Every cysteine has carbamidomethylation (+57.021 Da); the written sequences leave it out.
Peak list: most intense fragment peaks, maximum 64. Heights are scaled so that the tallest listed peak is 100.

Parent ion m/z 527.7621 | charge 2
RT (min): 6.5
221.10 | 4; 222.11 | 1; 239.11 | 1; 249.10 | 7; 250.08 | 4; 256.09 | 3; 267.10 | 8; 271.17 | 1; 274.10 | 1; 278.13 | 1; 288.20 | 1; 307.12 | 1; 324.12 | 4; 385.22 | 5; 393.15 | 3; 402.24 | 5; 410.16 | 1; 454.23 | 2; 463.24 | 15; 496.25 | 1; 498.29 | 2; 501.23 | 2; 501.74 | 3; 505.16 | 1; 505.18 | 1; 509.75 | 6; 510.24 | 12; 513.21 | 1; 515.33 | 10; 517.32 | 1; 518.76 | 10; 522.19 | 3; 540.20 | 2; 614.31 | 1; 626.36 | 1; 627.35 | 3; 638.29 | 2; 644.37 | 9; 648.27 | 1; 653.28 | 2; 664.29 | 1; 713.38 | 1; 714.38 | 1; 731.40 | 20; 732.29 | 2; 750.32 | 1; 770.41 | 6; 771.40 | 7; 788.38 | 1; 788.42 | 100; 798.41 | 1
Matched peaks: 239.11 [a2]; 249.10 [b2-H2O]; 256.09 [int(GSE-H2O)]; 267.10 [b2]; 271.17 [y2-NH3]; 274.10 [int(GSE)]; 288.20 [y2]; 324.12 [b3]; 385.22 [y3-NH3]; 393.15 [b4-H2O]; 402.24 [y3]; 454.23 [y8-H2O^2]; 463.24 [y8^2]; 498.29 [y4-NH3]; 515.33 [y4]; 518.76 [parent-H2O^2]; 522.19 [b5-H2O]; 540.20 [b5]; 626.36 [y5-H2O]; 627.35 [y5-NH3]; 644.37 [y5]; 653.28 [b6]; 713.38 [y6-H2O]; 714.38 [y6-NH3]; 731.40 [y6]; 770.41 [y7-H2O]; 771.40 [y7-NH3]; 788.42 [y7]
Hits:
1) EHGSELNLR: 0.99
Chemical formula: C43H71N15O16
Theoretical neutral mass: 1053.5203 Da
Bond coverage: 7 of 8
Residues whose order the peaks leave open: L8-R9

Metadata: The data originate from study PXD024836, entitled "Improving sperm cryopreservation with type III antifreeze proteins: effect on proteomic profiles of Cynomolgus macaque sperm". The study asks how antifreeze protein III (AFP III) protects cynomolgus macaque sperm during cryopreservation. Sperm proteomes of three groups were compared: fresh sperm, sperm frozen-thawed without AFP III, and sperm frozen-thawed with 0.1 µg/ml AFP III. Sample conditions: organism: Macaca fascicularis; material: sperm. Protein digestion was performed with trypsin. What were the spectra measured on? timsTOF Pro.